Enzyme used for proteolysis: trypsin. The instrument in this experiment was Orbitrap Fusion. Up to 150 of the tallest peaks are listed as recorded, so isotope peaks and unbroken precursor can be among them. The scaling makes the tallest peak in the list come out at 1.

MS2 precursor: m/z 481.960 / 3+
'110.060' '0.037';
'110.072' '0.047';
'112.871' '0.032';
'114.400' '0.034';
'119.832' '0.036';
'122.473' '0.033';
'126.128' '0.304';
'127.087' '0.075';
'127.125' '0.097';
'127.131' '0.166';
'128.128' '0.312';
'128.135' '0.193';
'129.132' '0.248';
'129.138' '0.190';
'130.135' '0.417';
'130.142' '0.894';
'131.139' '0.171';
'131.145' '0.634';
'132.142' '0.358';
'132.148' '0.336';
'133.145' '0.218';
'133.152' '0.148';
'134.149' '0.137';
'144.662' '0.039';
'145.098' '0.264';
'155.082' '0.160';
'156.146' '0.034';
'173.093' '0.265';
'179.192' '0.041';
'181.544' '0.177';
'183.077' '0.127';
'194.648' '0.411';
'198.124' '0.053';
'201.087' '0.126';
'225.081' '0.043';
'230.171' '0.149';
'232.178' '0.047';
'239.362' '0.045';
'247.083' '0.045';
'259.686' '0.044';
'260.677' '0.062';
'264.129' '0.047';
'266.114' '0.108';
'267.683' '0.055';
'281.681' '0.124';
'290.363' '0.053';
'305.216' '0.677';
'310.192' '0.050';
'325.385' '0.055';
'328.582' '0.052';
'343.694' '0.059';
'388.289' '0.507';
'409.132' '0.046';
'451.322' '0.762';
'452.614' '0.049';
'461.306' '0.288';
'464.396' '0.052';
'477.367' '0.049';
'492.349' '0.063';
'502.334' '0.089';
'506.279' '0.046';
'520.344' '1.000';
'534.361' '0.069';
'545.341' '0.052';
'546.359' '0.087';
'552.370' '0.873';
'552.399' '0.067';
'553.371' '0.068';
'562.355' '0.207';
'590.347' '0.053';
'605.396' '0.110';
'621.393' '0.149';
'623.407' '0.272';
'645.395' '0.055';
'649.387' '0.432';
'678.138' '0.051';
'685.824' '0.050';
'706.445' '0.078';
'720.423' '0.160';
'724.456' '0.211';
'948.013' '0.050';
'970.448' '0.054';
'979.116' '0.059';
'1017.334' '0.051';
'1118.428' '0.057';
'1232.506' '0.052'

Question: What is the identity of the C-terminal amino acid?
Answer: Lysine (K)

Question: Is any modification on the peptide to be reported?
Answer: Yes, a TMTpro tag on K2 and a TMTpro tag on K8.

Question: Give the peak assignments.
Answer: 126.128 -> reporter | 127.125 -> reporter | 127.131 -> reporter | 128.128 -> reporter | 128.135 -> reporter | 129.132 -> reporter | 129.138 -> reporter | 130.135 -> reporter | 130.142 -> reporter | 131.139 -> reporter | 131.145 -> reporter | 132.142 -> reporter | 132.148 -> reporter | 133.145 -> reporter | 133.152 -> reporter | 134.149 -> reporter | 145.098 -> int AT-CO | 155.082 -> int AT-H2O | 173.093 -> int AT | 183.077 -> int EA-H2O | 201.087 -> int EA | 260.677 -> b2^2 | 267.683 -> y2-H2O^2 | 305.216 -> cleaved tag | 451.322 -> y1 | 492.349 -> a2 | 502.334 -> b2-H2O | 520.344 -> b2 | 534.361 -> y2-H2O | 552.370 -> y2 | 553.371 -> y2+i | 562.355 -> int K[TMTpro]E | 605.396 -> y3-H2O | 621.393 -> a3 | 623.407 -> y3 | 649.387 -> b3 | 706.445 -> y4-H2O | 720.423 -> b4 | 724.456 -> y4

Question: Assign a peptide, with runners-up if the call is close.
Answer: {"SK[TMTpro]EATATK[TMTpro]": "almost certain, 99%"}

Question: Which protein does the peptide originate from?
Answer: Mitochondrial import receptor subunit TOM34 (Tomm34, Q9CYG7), residues 174 to 181.

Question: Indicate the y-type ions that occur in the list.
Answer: y1, y2, y3 and y4.

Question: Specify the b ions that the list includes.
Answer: b2, b3 and b4.

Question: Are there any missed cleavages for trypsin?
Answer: 1 (after K2).